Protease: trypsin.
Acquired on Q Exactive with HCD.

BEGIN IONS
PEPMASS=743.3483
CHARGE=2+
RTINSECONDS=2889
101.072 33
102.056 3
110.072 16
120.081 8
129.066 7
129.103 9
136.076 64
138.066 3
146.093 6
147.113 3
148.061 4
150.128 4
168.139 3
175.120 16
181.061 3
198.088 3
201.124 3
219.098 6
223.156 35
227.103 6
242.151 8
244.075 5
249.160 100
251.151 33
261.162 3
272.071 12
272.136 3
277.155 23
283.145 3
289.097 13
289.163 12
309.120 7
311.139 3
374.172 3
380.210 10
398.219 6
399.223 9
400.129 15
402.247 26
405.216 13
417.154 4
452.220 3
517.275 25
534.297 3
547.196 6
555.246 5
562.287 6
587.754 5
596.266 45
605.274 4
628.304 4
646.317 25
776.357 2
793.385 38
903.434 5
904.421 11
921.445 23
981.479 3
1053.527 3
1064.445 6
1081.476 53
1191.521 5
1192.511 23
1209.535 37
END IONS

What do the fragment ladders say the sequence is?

At charge 2+, a precursor m/z of 743.3483 gives a neutral mass of 1484.682 Da.

y series, read from the C-terminus, beginning at water plus a proton (19.018):
y1 175.120: +156.102 = R
y2 289.163: +114.043 = N
y3 402.247: +113.084 = L/I
y4 517.275: +115.028 = D
y5 646.317: +129.042 = E
y6 793.385: +147.068 = F
y7 921.445: +128.060 = Q
y8 1081.476: +160.031 = C(+57.02)
y9 1209.535: +128.059 = Q
What remains between the final y ion and the whole peptide (MH+)? 276.15 = a gap, perhaps L/I + Y

Series: b; read from: N-terminus; start: a proton (1.007):
b2 277.155: +276.148 = a gap, perhaps L/I + Y
b3 405.216: +128.061 = Q

Together the steps give [276.148]QC[Carbamidomethyl]QFEDLNR, with each open stretch written as its mass. L is written for L/I.

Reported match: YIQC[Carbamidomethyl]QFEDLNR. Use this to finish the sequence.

The gap of 276.148 is YI, calculated 276.147.
Peptide mass: 1484.672 Da (calculated).

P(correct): 99%
Interpreted peaks: imm Q at 101.072, imm E at 102.056, imm F at 120.081, imm Y at 136.076, y1 at 175.120, int(IQ) at 242.151, a2 at 249.160, y2-NH3 at 272.136, b2 at 277.155, int(QC[Carbamidomethyl]) at 289.097, y2 at 289.163, y3 at 402.247, b3 at 405.216, int(QC[Carbamidomethyl]Q) at 417.154, y7-H2O++ at 452.220, y4 at 517.275, y9-H2O++ at 596.266, y9++ at 605.274, y5-H2O at 628.304, y5 at 646.317, y6-NH3 at 776.357, y6 at 793.385, y7-H2O at 903.434, y7-NH3 at 904.421, y7 at 921.445, y8-NH3 at 1064.445, y8 at 1081.476, y9-H2O at 1191.521, y9-NH3 at 1192.511, y9 at 1209.535